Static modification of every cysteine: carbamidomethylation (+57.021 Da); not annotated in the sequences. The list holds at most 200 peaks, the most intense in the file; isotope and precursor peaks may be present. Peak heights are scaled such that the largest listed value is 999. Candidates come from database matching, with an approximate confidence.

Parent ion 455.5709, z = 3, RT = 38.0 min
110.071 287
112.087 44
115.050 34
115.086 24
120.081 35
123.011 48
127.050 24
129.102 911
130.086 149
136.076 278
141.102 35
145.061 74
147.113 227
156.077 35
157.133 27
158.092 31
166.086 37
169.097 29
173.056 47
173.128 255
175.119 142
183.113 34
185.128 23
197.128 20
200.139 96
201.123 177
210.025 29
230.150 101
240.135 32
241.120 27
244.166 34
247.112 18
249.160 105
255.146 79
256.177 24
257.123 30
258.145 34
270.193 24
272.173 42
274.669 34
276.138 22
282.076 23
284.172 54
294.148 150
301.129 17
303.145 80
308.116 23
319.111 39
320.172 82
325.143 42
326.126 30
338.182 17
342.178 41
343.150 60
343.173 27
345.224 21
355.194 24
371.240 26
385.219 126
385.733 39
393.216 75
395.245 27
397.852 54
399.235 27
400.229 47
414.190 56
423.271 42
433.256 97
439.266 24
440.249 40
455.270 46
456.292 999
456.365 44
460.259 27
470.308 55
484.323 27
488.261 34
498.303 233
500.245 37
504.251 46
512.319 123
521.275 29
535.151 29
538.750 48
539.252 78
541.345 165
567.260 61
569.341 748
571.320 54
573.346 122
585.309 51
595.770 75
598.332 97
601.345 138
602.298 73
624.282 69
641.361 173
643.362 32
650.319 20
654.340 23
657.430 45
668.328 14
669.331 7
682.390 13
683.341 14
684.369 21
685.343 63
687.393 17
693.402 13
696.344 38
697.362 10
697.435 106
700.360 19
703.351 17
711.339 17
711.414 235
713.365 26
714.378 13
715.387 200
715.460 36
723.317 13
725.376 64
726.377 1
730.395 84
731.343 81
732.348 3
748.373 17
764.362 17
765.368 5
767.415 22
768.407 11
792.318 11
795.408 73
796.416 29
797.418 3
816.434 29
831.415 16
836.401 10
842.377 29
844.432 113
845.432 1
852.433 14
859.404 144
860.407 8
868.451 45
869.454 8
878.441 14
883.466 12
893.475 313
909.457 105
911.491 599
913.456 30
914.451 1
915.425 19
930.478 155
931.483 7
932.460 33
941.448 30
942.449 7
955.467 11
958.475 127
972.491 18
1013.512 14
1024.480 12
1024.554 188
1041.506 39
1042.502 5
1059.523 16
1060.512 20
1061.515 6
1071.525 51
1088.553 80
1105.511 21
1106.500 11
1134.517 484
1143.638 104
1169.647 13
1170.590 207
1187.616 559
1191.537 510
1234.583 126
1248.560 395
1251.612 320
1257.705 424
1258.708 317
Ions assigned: 147.113 is y1+ | 294.148 is y2+ | 393.216 is y3+ | 521.275 is y4+ | 650.319 is y5+ | 764.362 is y6+ | 1088.553 is y9+ | 1251.612 is y10+ | 433.256 is b3+ | 601.345 is b5+ | 715.387 is b6+ | 844.432 is b7+ | 972.491 is b8+ | 129.102 is y1-H2O+ | 130.086 is y1-NH3+ | 230.150 is y2-CH4SO+ | 276.138 is y2-H2O+ | 504.251 is y4-NH3+ | 700.360 is y6-CH4SO+ | 868.451 is y8-CH4SO+ | 915.425 is y8-NH3+ | 1024.554 is y9-CH4SO+ | 1071.525 is y9-NH3+ | 1187.616 is y10-CH4SO+ | 1234.583 is y10-NH3+ | 955.467 is b8-NH3+ | 249.160 is a2+ | 573.346 is a5+ | 687.393 is a6+ | 816.434 is a7+ | 112.087 is immonium R-NH3 | 136.076 is immonium Y | 765.368 is y6+ isotope | 845.432 is b7+ isotope | 869.454 is y8-CH4SO+ isotope
Proposed sequence: LYRPANEQVM[Oxidation]K
Probability: 0.99
Monoisotopic mass: 1363.6918 Da
Intensity explained: 27%
Cleavages seen: 9 of 10
Precursor neutral mass: 1363.691 Da
Order not shown by the fragments: P4-A5

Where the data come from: Digestion of the proteins employed trypsin. Instrument | Orbitrap Exploris 480.